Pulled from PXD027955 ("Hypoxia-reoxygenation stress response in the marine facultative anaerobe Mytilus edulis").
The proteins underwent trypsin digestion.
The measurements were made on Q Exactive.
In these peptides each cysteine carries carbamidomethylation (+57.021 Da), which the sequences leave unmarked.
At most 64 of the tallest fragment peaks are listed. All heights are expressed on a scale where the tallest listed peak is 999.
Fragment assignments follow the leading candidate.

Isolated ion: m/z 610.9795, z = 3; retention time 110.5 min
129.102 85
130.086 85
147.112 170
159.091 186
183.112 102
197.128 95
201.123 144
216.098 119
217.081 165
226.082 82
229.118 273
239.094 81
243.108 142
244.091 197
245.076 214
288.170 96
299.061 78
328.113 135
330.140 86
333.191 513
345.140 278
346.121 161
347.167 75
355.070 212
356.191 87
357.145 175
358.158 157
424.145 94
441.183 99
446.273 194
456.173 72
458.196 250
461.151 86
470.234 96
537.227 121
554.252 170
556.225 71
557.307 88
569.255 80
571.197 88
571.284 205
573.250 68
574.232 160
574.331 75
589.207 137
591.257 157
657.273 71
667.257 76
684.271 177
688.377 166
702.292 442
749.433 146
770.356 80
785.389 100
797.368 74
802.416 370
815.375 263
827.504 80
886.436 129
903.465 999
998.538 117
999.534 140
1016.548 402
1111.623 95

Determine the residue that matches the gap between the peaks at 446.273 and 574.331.
Spacing 128.058 -> glutamine (Q), residue mass 128.059.

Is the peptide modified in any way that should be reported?
No reportable modification.

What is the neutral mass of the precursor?
1829.917 Da, calculated as (m/z − 1.00728) × 3.

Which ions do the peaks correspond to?
y1 +K = 147.112; y2 +W = 333.191; y3 +I = 446.273; y4 +Q = 574.331; y5 +N = 688.377; y6 +N = 802.416; y7 +T = 903.465; y8 +L = 1016.548; b2 +ID = 229.118; b3 +E = 358.158; b5 +TD = 574.232; b6 +Q = 702.292; b7 +L = 815.375; y1-H2O = 129.102; y1-NH3 = 130.086; y4-NH3 = 557.307; y6-NH3 = 785.389; y7-NH3 = 886.436; y8-H2O = 998.538; y9-H2O = 1111.623; b5-H2O = 556.225; b7-H2O = 797.368; a2 = 201.123; int TN = 216.098; int TD = 217.081; int NQ = 243.108; int DQ = 244.091; int DE = 245.076; int DET-H2O = 328.113; int TNN = 330.140; int TDQ = 345.140; int DET = 346.121; int NQI = 356.191; int TNNQ = 458.196; int DETD = 461.151; int NNQI = 470.234; imm. W = 159.091; y8-H2O isotope = 999.534

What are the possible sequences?
* IDETDQLLTNNQIWK, 0.99

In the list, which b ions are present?
b2, b3, b5, b6 and b7.

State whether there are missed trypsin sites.
None were missed.

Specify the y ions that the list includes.
y1, y2, y3, y4, y5, y6, y7 and y8.

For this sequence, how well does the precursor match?
Theoretical m/z 610.9793; mass error +0.4 ppm.